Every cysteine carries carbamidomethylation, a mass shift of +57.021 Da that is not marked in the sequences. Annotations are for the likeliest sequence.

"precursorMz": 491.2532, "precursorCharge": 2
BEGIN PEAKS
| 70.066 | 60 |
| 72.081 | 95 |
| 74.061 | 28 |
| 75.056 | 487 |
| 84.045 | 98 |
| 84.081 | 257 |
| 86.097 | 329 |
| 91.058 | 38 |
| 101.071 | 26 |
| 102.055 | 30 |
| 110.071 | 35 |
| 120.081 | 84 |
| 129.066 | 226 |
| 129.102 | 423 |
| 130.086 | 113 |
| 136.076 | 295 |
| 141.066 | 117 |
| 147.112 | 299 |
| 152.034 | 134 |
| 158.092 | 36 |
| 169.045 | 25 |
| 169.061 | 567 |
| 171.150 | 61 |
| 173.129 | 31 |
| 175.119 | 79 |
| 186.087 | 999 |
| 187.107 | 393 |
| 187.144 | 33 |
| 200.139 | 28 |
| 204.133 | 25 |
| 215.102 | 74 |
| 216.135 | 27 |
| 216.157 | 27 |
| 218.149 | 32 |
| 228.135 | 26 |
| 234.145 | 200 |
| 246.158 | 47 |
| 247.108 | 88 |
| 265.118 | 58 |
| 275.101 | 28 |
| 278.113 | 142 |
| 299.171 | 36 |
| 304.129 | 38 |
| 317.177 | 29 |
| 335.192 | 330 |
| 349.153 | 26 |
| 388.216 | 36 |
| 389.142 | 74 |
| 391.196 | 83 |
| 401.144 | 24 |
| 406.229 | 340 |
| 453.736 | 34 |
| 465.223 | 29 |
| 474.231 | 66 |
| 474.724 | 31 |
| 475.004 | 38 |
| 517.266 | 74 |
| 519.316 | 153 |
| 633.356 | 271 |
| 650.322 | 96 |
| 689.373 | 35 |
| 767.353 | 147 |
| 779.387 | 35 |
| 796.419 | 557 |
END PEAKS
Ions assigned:
  147.112 y1 +K
  234.145 y2 +S
  335.192 y3 +T
  406.229 y4 +A
  519.316 y5 +L
  633.356 y6 +N
  796.419 y7 +Y
  186.087 b2 +GQ
  349.153 b3 +Y
  129.102 y1-H2O
  130.086 y1-NH3
  216.135 y2-H2O
  388.216 y4-H2O
  779.387 y7-NH3
  453.736 y8-H2O 2+
  169.061 b2-NH3
  158.092 a2
  200.139 internal-NL-CO
  228.135 internal-NL
  278.113 internal-YN
  299.171 internal-NLA
  391.196 internal-YNL
  74.061 imm. T
  84.045 imm. Q-NH3
  84.081 imm. K-NH3
  86.097 imm. L/I
  101.071 imm. Q
  136.076 imm. Y
Matches:
  GQYNLATSK 99%
Formula: C42H68N12O15 | Calculated mass: 980.4927 Da | Precursor error: -0.9 ppm | Share of listed intensity explained: 66% | Cleavages seen: 7 of 8 | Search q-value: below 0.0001 | Observed mass: 980.492 Da

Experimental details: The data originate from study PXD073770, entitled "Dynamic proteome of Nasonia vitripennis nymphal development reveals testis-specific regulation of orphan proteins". In terms of species, the sample is from Nasonia vitripennis. The proteins underwent trypsin digestion. The mass spectrometer was Q Exactive HF.